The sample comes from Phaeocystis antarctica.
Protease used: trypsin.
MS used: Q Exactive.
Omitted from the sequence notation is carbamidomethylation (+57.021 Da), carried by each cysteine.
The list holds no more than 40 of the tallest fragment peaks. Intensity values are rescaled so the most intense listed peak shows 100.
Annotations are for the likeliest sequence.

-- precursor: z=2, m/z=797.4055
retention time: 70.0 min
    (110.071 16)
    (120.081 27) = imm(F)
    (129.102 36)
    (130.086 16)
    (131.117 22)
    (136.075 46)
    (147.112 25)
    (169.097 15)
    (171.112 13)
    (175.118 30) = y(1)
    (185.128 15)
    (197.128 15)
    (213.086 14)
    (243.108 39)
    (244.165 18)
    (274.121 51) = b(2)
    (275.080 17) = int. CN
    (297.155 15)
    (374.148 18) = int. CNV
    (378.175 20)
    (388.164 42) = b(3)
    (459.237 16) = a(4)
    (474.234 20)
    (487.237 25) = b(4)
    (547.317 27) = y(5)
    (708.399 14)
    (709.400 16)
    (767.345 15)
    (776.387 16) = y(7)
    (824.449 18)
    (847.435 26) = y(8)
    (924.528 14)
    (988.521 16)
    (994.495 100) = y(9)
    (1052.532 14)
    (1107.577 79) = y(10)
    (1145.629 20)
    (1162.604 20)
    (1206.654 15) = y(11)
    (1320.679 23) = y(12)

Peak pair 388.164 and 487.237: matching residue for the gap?
The step is 99.073; valine (V) has residue mass 99.068 and matches it.

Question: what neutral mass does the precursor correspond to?
In daltons, 1592.796, from (m/z − 1.00728) × 2.

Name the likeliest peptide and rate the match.
LCNVIFANDITGTR
ID confidence: 0.99

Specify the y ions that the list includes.
y1, y5, y7, y8, y9, y10, y11 and y12.

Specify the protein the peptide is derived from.
CRAL-TRIO domain-containing protein (PANT1444_LOCUS3549, A0A7S0HFD3), residues 208 to 221 (not unique: other genes encoding it, 1).